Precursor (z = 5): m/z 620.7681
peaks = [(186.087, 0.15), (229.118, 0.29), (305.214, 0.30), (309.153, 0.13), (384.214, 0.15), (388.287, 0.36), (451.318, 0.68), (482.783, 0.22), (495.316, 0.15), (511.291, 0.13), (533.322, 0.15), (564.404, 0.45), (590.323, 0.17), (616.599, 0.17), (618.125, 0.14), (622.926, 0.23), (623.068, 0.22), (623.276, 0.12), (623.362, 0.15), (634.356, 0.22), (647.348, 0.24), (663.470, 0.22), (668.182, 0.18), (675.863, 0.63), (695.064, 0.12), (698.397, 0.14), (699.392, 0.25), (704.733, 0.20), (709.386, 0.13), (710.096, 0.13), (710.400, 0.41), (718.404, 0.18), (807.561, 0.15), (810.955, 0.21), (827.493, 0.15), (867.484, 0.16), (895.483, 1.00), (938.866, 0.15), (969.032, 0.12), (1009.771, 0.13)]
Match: (+304.21)-VFIYHGSANGINTK(+304.21)PTQVLK(+304.21)
Assignment confidence: 99%
Modified residues: a TMTpro tag on the N-terminus, a TMTpro tag on K14 and a TMTpro tag on K20; Theoretical neutral mass: 3098.8062 Da; Mass error: -0.7 ppm; Intensity explained: 35%; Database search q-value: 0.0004; Species: Homo sapiens; Order not fixed by the main ion series: V1-Y4, S7-A8, I11-K14, P15-Q17
What each peak is:
305.214 whole tag
451.318 y(1)
482.783 b(5)^2
495.316 y(6)^2
511.291 b(6)^2
564.404 y(2)
590.323 b(8)^2
647.348 b(9)^2
663.470 y(3)
675.863 b(10)^2
827.493 b(4)

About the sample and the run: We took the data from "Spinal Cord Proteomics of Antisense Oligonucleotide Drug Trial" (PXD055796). The specimen is from Homo sapiens. Experimental condition: run type: fraction series; material: spinal cord tissue; extract: high-pH reversed-phase peptide fraction; fraction: 49. enzyme=trypsin. Fragment spectra were generated by HCD and measured on Orbitrap Astral.